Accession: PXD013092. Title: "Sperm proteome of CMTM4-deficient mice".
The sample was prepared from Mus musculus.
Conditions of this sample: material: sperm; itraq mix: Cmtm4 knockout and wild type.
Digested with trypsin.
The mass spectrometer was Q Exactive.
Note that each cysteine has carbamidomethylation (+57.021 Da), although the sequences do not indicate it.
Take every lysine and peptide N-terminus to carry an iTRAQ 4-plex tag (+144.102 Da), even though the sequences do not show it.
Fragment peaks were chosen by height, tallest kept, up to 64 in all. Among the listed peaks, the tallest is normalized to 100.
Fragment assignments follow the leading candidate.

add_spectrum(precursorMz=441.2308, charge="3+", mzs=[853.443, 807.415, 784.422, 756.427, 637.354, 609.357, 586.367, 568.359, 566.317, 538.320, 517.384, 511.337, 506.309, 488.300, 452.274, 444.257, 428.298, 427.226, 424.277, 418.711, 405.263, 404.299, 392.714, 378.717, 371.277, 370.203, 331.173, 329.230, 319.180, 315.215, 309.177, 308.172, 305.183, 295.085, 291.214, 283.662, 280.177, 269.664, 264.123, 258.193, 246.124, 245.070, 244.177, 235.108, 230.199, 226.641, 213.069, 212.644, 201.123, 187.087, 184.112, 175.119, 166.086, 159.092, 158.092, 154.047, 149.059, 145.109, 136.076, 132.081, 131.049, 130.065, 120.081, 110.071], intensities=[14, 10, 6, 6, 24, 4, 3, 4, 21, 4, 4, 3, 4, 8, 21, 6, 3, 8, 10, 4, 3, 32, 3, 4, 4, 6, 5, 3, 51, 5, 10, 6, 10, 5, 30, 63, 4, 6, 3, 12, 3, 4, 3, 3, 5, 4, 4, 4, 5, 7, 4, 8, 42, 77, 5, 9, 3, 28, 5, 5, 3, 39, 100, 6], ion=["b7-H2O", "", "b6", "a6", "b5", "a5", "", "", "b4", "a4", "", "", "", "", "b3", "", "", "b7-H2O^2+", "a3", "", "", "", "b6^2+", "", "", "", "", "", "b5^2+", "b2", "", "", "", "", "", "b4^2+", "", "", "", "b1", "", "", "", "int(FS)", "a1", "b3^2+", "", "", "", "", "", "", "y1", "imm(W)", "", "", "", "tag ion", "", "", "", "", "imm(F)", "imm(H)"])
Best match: LGHNAFSWVF, probability 0.99
Theoretical neutral mass: 1320.6737 Da | Precursor error: -2.4 ppm | Matched intensity: 64% | Cleavages seen: 7 of 9 | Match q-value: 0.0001 | Protein: B box and SPRY domain-containing protein (Bspry, Q80YW5) | Species: Mus musculus | Measured neutral mass: 1320.671 Da | Termini: one end was not made by the enzyme | Residues whose order the peaks leave open: S7-V9